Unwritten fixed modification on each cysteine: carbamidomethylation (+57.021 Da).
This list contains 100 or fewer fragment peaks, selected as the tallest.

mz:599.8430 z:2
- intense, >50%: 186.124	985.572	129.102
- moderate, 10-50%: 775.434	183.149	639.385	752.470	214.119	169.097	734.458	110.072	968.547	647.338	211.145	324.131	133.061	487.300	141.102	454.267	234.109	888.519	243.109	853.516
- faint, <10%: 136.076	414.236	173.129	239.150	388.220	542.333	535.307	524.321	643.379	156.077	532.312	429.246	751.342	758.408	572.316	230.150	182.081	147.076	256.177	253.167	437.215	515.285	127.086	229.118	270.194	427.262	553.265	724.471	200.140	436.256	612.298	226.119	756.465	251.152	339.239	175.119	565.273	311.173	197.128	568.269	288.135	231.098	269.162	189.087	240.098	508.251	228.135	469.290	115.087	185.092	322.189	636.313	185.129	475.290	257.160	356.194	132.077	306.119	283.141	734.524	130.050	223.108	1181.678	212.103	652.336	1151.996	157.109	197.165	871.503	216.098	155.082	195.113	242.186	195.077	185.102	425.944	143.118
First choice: NVPLKDGKITN
Probability: 99%
PTMs: none; Chemical formula: C52H91N15O17; Calculated monoisotopic mass: 1197.6717 Da; Precursor mass error: -0.2 ppm; Share of listed intensity explained: 42%; Protein: Probable phosphoglycerate kinase (pgk-1, P91427); Taxon: Caenorhabditis elegans; Observed mass: 1197.671 Da; Cleavage: one end was not made by the enzyme; Stretches of unproven order: N1-V2, K8-I9
Peak identities: y1 = 133.061, y2 = 234.109, y4 = 475.290, y5 = 532.312, y6 = 647.338, y7 = 775.434, y7++ = 388.220, y8 = 888.519, y9 = 985.572, b2 = 214.119, b3 = 311.173, y2-H2O = 216.098, y5-NH3 = 515.285, y7-NH3 = 758.408, y9-NH3 = 968.547, a2 = 186.124, int PLK = 339.239, int LKDG = 414.236, int KDGK = 429.246, int PLKD = 454.267, int PLKDGK = 639.385

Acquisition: The sample was taken from Caenorhabditis elegans. enzyme=chymotrypsin.